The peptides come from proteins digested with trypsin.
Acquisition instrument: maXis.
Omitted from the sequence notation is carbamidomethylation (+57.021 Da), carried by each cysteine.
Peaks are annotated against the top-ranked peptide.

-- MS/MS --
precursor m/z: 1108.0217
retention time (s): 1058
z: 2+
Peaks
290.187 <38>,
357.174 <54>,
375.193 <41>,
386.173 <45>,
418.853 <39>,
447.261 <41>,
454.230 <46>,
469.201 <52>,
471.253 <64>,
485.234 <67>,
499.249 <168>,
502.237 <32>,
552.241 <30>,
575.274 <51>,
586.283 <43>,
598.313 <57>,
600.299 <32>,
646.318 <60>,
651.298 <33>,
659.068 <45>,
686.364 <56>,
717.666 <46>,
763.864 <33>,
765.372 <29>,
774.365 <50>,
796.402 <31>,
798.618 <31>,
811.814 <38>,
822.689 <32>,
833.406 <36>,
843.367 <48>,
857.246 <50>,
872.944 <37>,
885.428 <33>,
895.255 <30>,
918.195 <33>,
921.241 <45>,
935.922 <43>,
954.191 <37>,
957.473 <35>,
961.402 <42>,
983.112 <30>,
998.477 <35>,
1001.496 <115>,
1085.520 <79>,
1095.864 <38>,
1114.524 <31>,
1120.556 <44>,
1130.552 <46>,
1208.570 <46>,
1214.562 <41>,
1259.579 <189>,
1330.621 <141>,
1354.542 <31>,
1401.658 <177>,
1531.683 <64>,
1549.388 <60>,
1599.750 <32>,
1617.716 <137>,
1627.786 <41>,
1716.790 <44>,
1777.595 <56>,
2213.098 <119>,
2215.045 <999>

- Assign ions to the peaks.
  - y(3) +EAR, 375.193
- y(5) +EA, 575.274
- y(6) +A, 646.318
- y(7) +Q, 774.365
- y(9) +QV, 1001.496
- y(10) +E, 1130.552
- y(11) +E, 1259.579
- y(12) +A, 1330.621
- y(13) +A, 1401.658
- y(15) +SE, 1617.716
- y(16) +V, 1716.790
- b(5), 499.249
- b(6) +V, 598.313
- b(9) +SEA, 885.428
- b(11) +AE, 1085.520
- b(12) +E, 1214.562
- y(15)-18, 1599.750
- a(5), 471.253
- parent, 2215.045
- IQD internal, 357.174
- EQVQ internal, 485.234

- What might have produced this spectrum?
  AIQDAVSEAAEEQVQAEAEAR
Conf.: very high, 99%

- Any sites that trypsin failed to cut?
  Missed cleavages: none.